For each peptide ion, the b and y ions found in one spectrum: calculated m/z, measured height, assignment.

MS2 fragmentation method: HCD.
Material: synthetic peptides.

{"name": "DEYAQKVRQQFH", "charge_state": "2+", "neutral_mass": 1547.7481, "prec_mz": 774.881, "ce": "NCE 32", "moz": [156.077,245.077,408.140,652.847,814.432,715.363,942.527,303.145,1070.585,479.177,571.315,717.368,1141.623,1393.686,1246.617,834.399,535.796,697.347,623.812,990.500,471.767,607.236,559.262,1118.559,1304.686,431.204,495.754,559.783,735.331], "ab": [100,42,33,30,28,26,26,24,18,17,16,16,15,12,9,8,7,7,6,6,4,4,3,3,3,2,2,2,2], "label": ["y1","b2","b3","y10 2+","y6","y5","y7","y2","y8","b4","y9 2+","y11 2+","y9","b11","b10","b7","y8 2+","b11 2+","b10 2+","b8","y7 2+","b5","y4","b9","y10","y3","b8 2+","b9 2+","b6"]}

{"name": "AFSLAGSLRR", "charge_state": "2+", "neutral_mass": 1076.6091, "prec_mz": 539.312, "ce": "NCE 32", "moz": [175.119,430.259,219.113,306.145,588.358,659.395,386.743,503.793,859.511,903.505], "ab": [100,100,75,75,75,75,50,50,50,50], "label": ["y1","y8 2+","b2","b3","y5","y6","y7 2+","y9 2+","y8","b9"]}

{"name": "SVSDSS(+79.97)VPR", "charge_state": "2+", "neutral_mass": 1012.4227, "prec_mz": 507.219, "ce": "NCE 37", "moz": [272.172,187.108,175.119,827.329,371.240,274.140], "ab": [100,78,38,24,21,5], "label": ["y2","b2","y1","y7","y3","b3"]}

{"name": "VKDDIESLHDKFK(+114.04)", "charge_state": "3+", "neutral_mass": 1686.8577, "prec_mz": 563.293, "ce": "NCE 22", "moz": [730.854,228.171,794.902,673.341,394.706,615.828,651.346,494.764,519.267,788.405,559.285,261.156,343.198,458.225,700.351,900.467,408.224,576.780,714.362,901.489], "ab": [100,11,11,9,6,6,5,4,4,4,3,2,2,2,2,2,1,1,1,1], "label": ["y11 2+","b2","y12 2+","y10 2+","y5 2+","y9 2+","y4","y7 2+","b9 2+","y5","y8 2+","y1","b3","b4","b6","b8","y2","b10 2+","b12 2+","y6"]}

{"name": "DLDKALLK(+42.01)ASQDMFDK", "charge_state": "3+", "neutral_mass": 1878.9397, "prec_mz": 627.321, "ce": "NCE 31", "moz": [941.403,870.366,769.445,656.361,655.276,409.208,540.249,826.422,1111.509,262.140,543.277,783.334,939.551,147.113,229.118,470.279,472.240,556.258,1010.588,1224.593,435.687,768.908,344.145,392.171,505.798,1337.677], "ab": [100,97,71,56,43,26,25,24,24,23,23,20,15,13,13,13,10,8,7,7,3,3,2,2,2,2], "label": ["y8","y7","b7","b6","y5","y3","y4","y14 2+","y9","y2","b5","y6","b8","y1","b2","b8 2+","b4","y9 2+","b9","y10","y7 2+","y13 2+","b3","y6 2+","b9 2+","y11"]}

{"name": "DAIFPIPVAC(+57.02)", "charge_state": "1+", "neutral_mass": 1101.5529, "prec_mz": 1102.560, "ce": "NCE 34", "moz": [446.207,250.086,300.155,544.277,179.048,447.224,656.344,187.071,349.154,803.412,559.291,657.361], "ab": [100,50,32,14,9,8,8,4,4,3,2,1], "label": ["y4","y2","b3","b5","y1","b4","y6","b2","y3","y7","y5","b6"]}

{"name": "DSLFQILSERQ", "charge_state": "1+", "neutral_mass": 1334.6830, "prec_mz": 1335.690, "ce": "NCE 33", "moz": [1220.663,303.178,591.277,704.361,463.219,1189.621,316.150,817.445,519.252,632.336,432.220,745.420,147.076,873.479,904.477,1020.547,1133.631,203.066], "ab": [100,39,33,30,25,22,20,9,8,8,7,7,6,5,3,3,2,1], "label": ["y10","y2","b5","b6","b4","b10","b3","b7","y4","y5","y3","y6","y1","y7","b8","y8","y9","b2"]}